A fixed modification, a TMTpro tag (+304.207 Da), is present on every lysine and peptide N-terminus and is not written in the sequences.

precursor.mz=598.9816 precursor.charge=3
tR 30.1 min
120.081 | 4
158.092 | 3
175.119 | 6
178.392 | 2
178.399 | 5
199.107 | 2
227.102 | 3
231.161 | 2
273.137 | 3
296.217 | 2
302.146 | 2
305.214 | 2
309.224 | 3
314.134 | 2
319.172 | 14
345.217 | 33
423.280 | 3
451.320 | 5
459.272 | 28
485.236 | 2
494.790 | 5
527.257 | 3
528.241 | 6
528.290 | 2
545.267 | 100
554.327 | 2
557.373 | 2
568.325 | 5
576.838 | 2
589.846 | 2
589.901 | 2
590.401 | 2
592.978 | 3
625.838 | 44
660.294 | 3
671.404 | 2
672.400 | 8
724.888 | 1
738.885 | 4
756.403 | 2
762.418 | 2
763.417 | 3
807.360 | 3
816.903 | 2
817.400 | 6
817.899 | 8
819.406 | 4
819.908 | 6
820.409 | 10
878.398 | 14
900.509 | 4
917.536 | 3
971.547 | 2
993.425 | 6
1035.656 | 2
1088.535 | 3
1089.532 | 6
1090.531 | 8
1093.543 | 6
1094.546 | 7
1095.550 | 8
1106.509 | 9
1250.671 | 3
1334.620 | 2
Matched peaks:
- 175.119: y1
- 319.172: y3
- 545.267: y5
- 273.137: y5^2
- 660.294: y6
- 807.360: y7
- 878.398: y8
- 993.425: y9
- 1106.509: y10
- 1334.620: y12
- 231.161: b1^2
- 345.217: b3^2
- 917.536: b5
- 459.272: b5^2
- 494.790: b6^2
- 568.325: b7^2
- 1250.671: b8
- 625.838: b8^2
- 738.885: b10^2
- 158.092: y1-NH3
- 302.146: y3-NH3
- 527.257: y5-H2O
- 528.241: y5-NH3
- 557.373: b2-NH3
- 672.400: b3-NH3
- 900.509: b5-NH3
- 971.547: b6-NH3
- 592.978: prec-H2O^3
- 199.107: internal PE-CO
- 227.102: internal PE
- 314.134: internal PES
- 120.081: immonium F
- 305.214: intact tag
Peptide: RIDIDAFDPESGR
Estimated confidence: firm, 99%
Other contenders: none close
Mods: only the fixed ones | Molecular formula: C71[13C]7H124N20[15N]2O26 | Calculated mass: 1793.9233 Da | Precursor mass error: -0.2 ppm | Backbone bonds with an ion: 9 of 12 | Taxon: Saccharomyces cerevisiae | Measured neutral mass: 1793.923 Da | Order not shown by the fragments: I2-D3, P9-E10, S11-G12

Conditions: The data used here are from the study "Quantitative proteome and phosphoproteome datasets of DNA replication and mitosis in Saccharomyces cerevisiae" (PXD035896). Species sampled: Saccharomyces cerevisiae. The proteins had been digested by trypsin. Fragmentation = HCD.